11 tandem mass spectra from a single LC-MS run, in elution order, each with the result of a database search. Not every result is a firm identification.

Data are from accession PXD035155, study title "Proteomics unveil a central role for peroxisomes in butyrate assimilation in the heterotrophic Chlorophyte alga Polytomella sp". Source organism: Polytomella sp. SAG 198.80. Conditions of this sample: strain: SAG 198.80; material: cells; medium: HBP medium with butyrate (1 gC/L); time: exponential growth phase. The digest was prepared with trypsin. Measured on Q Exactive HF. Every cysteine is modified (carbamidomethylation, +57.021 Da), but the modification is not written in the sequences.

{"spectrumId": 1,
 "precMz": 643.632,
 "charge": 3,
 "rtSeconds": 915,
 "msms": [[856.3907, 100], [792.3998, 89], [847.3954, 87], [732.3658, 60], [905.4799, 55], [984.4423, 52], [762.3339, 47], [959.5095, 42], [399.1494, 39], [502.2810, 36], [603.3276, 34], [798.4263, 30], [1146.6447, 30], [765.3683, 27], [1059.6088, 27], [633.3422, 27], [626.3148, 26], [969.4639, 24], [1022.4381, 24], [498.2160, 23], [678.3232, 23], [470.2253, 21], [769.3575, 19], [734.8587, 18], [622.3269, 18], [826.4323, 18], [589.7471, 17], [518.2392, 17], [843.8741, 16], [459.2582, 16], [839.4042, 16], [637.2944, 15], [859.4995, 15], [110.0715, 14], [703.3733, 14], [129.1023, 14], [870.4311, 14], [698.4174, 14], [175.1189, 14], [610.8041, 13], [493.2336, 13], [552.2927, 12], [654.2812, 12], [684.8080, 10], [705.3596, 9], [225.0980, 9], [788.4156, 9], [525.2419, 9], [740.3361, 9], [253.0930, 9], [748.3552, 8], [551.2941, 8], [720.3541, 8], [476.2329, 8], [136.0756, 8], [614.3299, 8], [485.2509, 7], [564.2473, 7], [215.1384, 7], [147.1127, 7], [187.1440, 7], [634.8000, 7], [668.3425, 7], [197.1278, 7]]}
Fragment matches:
175.1189	y1
502.2810	y4
603.3276	y5
732.3658	y6
847.3954	y7
984.4423	y8
843.8741	y13++
762.3339	b12++
485.2509	y4-NH3
684.8080	y11-H2O++
525.2419	b4-NH3
654.2812	b5-NH3
589.7471	b9-H2O++
637.2944	p-H2O+++
110.0715	Imm-H
136.0756	Imm-Y
Sequence: QLYHELCHDETPMVR as its M+1 isotope (confidence 98%)
Intensity explained: 31%; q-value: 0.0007; Order not fixed by the main ion series: Q1-L2, Y3-C7, M13-V14

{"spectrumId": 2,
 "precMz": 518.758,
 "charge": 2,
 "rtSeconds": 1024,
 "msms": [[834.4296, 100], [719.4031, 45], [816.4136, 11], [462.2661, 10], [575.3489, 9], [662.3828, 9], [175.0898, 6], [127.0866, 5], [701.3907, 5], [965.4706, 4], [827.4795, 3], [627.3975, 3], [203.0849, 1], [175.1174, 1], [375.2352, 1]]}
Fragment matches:
719.4031	y6
834.4296	y7
965.4706	y8
203.0849	b2
175.0898	a2
Sequence: AMN[Deamidated]ALPQYK (confidence 55%)

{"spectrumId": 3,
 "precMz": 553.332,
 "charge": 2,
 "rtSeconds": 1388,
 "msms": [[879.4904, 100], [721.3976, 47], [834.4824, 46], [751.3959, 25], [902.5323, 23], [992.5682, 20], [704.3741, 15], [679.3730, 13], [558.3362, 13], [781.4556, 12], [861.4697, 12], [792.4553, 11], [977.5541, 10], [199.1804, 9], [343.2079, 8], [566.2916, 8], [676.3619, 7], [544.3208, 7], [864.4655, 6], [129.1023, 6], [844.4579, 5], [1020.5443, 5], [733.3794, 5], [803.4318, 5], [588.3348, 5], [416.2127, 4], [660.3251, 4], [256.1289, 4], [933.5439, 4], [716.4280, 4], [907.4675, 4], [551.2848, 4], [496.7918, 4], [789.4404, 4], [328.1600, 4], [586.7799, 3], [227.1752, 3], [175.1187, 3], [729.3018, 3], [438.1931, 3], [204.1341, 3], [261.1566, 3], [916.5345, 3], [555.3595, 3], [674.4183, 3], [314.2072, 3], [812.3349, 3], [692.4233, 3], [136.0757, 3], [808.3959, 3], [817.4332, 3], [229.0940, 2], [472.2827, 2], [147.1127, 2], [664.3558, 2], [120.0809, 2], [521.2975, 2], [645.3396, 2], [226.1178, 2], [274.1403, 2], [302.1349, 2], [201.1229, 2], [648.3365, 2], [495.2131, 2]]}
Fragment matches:
147.1127	y1
204.1341	y2
438.1931	y4
566.2916	y5
679.3730	y6
792.4553	y7
879.4904	y8
992.5682	y9
496.7918	y9++
227.1752	b2
314.2072	b3
902.5323	b8
129.1023	y1-H2O
199.1804	a2
201.1229	int LS
Sequence: LLSLLKPDGK and a sodium ion in place of a proton (+21.982 Da), position not fixed by the fragments (confidence 90%)

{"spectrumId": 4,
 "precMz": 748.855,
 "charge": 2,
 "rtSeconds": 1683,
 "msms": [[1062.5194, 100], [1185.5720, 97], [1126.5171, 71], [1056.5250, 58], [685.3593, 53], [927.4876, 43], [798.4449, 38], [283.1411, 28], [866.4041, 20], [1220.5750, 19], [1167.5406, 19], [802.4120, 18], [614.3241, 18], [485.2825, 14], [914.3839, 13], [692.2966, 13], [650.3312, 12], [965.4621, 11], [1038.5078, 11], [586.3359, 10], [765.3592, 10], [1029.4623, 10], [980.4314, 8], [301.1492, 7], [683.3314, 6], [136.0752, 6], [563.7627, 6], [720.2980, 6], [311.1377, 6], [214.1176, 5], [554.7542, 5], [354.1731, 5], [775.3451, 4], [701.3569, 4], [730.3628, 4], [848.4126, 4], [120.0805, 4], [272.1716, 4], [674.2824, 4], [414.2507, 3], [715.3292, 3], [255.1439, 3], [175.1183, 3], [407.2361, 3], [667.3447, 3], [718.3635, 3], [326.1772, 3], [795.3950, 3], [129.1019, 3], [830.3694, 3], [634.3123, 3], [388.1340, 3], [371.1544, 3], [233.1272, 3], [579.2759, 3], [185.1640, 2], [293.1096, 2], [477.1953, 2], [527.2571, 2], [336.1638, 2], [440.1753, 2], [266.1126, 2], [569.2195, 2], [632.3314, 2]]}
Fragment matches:
175.1183	y1
272.1716	y2
485.2825	y5
614.3241	y6
685.3593	y7
798.4449	y8
927.4876	y9
1056.5250	y10
1185.5720	y11
311.1377	b2
440.1753	b3
569.2195	b4
255.1439	y2-NH3
326.1772	y3-NH3
667.3447	y7-H2O
1038.5078	y10-H2O
283.1411	a2
214.1176	int AAA
388.1340	int EEE
120.0805	Imm-F
136.0752	Imm-Y
Sequence: FYEEELAEAAAPR as its M+1 isotope (confidence 99%)
Intensity explained: 48%; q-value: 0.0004; Order not fixed by the main ion series: F1-Y2

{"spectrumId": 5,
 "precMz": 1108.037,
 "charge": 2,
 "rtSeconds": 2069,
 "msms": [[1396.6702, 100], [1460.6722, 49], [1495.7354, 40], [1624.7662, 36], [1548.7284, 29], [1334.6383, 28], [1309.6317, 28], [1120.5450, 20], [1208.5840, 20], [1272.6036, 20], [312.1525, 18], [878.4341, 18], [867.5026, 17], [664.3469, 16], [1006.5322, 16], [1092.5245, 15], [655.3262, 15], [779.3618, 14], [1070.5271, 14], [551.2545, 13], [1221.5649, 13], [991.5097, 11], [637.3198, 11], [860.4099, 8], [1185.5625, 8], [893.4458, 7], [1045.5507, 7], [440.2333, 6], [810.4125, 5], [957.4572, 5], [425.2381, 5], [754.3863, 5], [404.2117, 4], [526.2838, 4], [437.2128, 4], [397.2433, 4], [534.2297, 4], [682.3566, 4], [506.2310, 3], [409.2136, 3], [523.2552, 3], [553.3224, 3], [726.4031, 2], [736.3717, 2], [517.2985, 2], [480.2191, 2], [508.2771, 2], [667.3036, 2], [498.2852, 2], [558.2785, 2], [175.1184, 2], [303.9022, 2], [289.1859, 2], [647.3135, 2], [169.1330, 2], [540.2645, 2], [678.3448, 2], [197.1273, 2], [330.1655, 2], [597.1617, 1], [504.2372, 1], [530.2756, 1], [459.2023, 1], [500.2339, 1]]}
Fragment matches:
175.1184	y1
440.2333	y3
553.3224	y4
682.3566	y5
810.4125	y6
957.4572	y7
1070.5271	y8
1185.5625	y9
1272.6036	y10
1460.6722	y12
197.1273	b2
312.1525	b3
425.2381	b4
526.2838	b5
655.3262	b6
754.3863	b7
664.3469	y5-H2O
1006.5322	y8-CH4SO
1396.6702	y12-CH4SO
1495.7354	y13-CH4SO
508.2771	b5-H2O
637.3198	b6-H2O
736.3717	b7-H2O
169.1330	a2
397.2433	a4
726.4031	a7
330.1655	int DLT
459.2023	int DLTE
Sequence: PVDLTEVSTSDLM[Oxidation]QEIQHR as its M+1 isotope (confidence 99%)
Intensity explained: 52%; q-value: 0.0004; Order not fixed by the main ion series: P1-V2, S8-T9, Q17-H18

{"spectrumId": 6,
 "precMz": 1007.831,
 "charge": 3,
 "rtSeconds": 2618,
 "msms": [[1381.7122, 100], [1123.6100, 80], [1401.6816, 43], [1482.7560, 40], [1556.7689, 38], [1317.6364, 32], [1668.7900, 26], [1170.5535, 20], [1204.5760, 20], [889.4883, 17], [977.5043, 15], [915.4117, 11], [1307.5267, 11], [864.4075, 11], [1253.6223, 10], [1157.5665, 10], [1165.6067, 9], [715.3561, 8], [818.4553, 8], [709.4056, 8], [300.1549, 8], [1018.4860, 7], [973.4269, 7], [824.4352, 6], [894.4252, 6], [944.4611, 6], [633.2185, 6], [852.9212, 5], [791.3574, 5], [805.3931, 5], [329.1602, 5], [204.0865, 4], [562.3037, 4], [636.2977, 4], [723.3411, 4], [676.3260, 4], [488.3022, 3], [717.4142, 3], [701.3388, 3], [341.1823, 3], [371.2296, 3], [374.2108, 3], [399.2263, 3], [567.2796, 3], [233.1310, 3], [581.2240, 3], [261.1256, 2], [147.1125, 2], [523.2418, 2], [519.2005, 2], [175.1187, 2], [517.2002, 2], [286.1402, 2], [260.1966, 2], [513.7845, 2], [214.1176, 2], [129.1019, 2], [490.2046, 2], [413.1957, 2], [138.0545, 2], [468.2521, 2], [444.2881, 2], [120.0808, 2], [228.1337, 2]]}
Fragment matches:
147.1125	y1
260.1966	y2
488.3022	y4
717.4142	y6
818.4553	y7
889.4883	y8
513.7845	y9++
1123.6100	y10
562.3037	y10++
1556.7689	y13
944.4611	y16++
300.1549	b3
399.2263	b4
676.3260	b6
791.3574	b7
567.2796	b10++
1204.5760	b11
129.1019	y1-H2O
371.2296	a4
286.1402	int ADV
581.2240	int IFCC
120.0808	Imm-F
Sequence: IADVNYDKVDAIFCCLPHATTQEVIK as its M+1 isotope (confidence 99%)
Intensity explained: 33%; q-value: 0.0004; Order not fixed by the main ion series: I1-D3, N5-Y6, K8-D10, I12-F13, C14-L16, T21-Q22, E23-V24

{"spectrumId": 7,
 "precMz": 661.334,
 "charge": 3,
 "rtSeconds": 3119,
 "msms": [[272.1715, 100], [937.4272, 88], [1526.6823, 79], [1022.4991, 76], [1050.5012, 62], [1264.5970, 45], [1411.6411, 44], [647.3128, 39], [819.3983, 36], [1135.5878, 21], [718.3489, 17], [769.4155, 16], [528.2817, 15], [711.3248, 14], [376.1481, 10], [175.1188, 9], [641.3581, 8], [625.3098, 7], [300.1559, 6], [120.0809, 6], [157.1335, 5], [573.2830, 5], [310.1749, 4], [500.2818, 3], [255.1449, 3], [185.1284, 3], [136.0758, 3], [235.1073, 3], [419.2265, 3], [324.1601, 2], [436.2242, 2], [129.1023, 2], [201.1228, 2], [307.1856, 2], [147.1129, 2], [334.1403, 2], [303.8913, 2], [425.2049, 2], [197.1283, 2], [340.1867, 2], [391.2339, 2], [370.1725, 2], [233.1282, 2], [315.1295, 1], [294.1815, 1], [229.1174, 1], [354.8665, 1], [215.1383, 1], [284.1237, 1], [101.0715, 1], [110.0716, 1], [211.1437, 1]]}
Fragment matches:
175.1188	y1
272.1715	y2
647.3128	y5
324.1601	y5++
718.3489	y6
819.3983	y7
185.1284	b2
300.1559	b3
711.3248	b6
937.4272	b8
1050.5012	b9
255.1449	y2-NH3
370.1725	y3-NH3
157.1335	a2
197.1283	int IT-H2O
215.1383	int IT
334.1403	int ADF
340.1867	int PEI
376.1481	int PYD
120.0809	Imm-F
136.0758	Imm-Y
Sequence: LADFLEPEIITAPYDPR and a sodium ion in place of a proton (+21.982 Da), position not fixed by the fragments (confidence 90%)

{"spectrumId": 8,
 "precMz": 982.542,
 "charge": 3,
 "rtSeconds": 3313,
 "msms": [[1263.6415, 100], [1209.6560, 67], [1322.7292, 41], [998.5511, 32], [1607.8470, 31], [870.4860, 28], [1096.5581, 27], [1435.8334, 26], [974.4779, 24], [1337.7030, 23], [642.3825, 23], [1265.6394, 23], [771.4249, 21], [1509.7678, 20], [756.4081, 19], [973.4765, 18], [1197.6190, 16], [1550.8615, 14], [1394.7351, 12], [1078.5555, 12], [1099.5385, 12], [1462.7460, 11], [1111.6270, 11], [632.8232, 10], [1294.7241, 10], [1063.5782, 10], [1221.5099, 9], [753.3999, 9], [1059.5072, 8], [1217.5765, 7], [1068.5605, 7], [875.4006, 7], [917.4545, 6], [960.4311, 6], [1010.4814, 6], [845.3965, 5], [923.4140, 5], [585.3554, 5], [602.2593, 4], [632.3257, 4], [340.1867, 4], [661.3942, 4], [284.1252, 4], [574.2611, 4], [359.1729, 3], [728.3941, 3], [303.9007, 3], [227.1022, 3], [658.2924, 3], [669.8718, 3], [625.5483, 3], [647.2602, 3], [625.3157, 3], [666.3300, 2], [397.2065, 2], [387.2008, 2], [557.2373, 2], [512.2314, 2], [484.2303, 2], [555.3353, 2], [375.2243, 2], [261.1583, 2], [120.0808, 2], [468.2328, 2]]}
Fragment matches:
375.2243	y3
585.3554	y5
642.3825	y6
771.4249	y7
870.4860	y8
998.5511	y9
1111.6270	y10
1337.7030	y12
1394.7351	y13
1509.7678	y14
756.4081	b7
1096.5581	b11
1209.6560	b12
1322.7292	b13
1435.8334	b14
1550.8615	b15
1607.8470	b16
753.3999	y7-H2O
387.2008	b4-H2O
1078.5555	b11-H2O
227.1022	int PE
340.1867	int PEI
397.2065	int GPEI
120.0808	Imm-F
Sequence: FGSITLHPGSVLILDGPEIQVEGPLEVK as its M+1 isotope (confidence 99%)
Intensity explained: 55%; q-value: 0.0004; Order not fixed by the main ion series: F1-H7, P8-V11, P17-E18, P24-L25, E26-K28

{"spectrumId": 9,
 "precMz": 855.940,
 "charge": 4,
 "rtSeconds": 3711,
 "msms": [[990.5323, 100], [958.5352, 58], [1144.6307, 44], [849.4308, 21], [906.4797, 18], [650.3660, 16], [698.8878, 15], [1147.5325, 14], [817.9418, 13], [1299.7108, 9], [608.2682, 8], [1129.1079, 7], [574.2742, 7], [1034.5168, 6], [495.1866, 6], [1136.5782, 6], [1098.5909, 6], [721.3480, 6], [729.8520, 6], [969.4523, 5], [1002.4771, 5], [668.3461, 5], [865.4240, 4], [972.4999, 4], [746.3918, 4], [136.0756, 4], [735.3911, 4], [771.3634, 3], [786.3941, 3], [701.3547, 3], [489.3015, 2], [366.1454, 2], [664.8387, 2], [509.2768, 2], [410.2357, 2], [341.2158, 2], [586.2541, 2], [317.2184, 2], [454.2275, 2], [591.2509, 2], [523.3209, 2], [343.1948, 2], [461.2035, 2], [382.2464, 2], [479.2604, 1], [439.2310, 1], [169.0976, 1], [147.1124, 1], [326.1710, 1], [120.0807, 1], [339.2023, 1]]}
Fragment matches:
147.1124	y1
317.2184	y3
489.3015	y5
906.4797	y18++
990.5323	y20++
366.1454	b2
495.1866	b3
608.2682	b4
721.3480	b5
509.2768	y10-NH3++
958.5352	y20-CH4SO++
1147.5325	b9-H2O
169.0976	int PA
339.2023	int PALG
343.1948	int LQT
410.2357	int PALGA
461.2035	int W[Dioxidation]EL
523.3209	int PALGAL
120.0807	Imm-F
136.0756	Imm-Y
Sequence: FW[Dioxidation]ELLQTNTYIPALGALTGHQAVEM[Oxidation]VTAGLK (confidence 40%)

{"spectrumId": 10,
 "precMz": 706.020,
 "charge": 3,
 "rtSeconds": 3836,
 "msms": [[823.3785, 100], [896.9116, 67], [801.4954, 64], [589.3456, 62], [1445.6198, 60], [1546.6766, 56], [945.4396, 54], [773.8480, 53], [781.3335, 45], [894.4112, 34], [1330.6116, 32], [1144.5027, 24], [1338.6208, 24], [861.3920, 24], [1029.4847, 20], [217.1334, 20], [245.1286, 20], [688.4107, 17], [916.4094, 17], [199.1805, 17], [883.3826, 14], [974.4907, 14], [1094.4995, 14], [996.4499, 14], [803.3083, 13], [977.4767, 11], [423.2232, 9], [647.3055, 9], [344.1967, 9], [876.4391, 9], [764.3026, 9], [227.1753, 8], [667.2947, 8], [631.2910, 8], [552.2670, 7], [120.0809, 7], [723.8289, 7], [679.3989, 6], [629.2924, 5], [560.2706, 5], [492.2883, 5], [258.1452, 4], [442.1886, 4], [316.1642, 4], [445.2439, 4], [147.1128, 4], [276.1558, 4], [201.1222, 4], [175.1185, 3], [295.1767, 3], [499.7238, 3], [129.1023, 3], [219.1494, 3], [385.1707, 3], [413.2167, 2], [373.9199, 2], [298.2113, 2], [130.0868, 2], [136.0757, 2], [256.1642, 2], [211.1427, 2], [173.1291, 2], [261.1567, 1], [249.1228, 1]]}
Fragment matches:
147.1128	y1
276.1558	y2
423.2232	y3
552.2670	y4
667.2947	y5
781.3335	y6
894.4112	y7
1144.5027	y9
1330.6116	y11
1445.6198	y12
1546.6766	y13
773.8480	y13++
823.3785	y14++
896.9116	y15++
945.4396	y16++
227.1753	b2
129.1023	y1-H2O
130.0868	y1-NH3
258.1452	y2-H2O
764.3026	y6-NH3
199.1805	a2
173.1291	int VT-CO
201.1222	int VT
211.1427	int LP
217.1334	int PF-CO
245.1286	int PF
344.1967	int PFV
445.2439	int PFVT
560.2706	int PFVTD
647.3055	int PFVTDS
120.0809	Imm-F
Sequence: LLPFVTDSVDLINDEFEK and a sodium ion in place of a proton (+21.982 Da), position not fixed by the fragments (confidence 90%)

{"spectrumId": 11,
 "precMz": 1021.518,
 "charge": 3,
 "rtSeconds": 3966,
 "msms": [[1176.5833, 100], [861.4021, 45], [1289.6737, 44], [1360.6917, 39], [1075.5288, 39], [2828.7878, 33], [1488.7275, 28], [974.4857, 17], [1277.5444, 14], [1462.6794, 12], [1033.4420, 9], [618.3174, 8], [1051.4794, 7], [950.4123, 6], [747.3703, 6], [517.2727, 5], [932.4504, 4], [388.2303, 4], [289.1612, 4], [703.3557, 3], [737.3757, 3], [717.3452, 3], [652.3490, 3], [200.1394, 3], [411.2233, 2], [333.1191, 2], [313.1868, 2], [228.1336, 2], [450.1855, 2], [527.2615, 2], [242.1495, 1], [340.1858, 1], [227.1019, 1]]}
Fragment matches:
289.1612	y3
388.2303	y4
517.2727	y5
618.3174	y6
747.3703	y7
861.4021	y8
974.4857	y9
1075.5288	y10
1176.5833	y11
1289.6737	y12
1360.6917	y13
333.1191	b3
950.4123	b8
1051.4794	b9
1277.5444	b11
527.2615	b5-H2O
1033.4420	b9-H2O
200.1394	int LN-CO
227.1019	int PE
228.1336	int LN
242.1495	int IQ
313.1868	int AIQ
340.1858	int PEL
411.2233	int PELA
Sequence: GW[Dioxidation]GLVEFETPELAIQAITTLNETEVGGR (confidence 85%)
Intensity explained: 80%; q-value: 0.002; Order not fixed by the main ion series: G1-G3, L4-E8, P10-E11, L12-Q15, G26-R28